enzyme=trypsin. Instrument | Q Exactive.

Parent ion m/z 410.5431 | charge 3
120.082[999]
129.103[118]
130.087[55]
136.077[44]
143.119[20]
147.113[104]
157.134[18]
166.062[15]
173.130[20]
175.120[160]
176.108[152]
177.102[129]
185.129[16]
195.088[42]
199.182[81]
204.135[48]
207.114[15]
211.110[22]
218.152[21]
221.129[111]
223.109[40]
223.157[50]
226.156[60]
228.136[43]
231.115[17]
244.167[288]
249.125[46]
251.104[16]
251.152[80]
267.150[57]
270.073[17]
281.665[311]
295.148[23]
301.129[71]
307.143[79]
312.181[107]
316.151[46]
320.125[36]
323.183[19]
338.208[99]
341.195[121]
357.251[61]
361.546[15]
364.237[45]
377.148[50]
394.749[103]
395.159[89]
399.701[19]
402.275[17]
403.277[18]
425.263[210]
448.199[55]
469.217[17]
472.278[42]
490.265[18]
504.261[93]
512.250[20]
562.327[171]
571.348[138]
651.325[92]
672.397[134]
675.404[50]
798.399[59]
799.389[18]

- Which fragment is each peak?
  147.113  y1+ +K
204.135  y2+ +G
341.195  y3+ +H
504.261  y4+ +Y
651.325  y5+ +F
798.399  y6+ +F
399.701  y6++
228.136  b2+ +VQ
129.103  y1-H2O+
130.087  y1-NH3+
323.183  y3-H2O+
211.110  b2-NH3+
267.150  b3-H2O+
448.199  internal-FYH
120.082  imm. F
136.077  imm. Y

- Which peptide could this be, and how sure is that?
  VQGFFFYHGK, probability 0.99

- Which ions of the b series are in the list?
  b2.

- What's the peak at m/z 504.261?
  The signal at m/z 504.261 is annotated y4+: the last 4 residues (YHGK), charge 1+.

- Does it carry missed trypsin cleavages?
  None.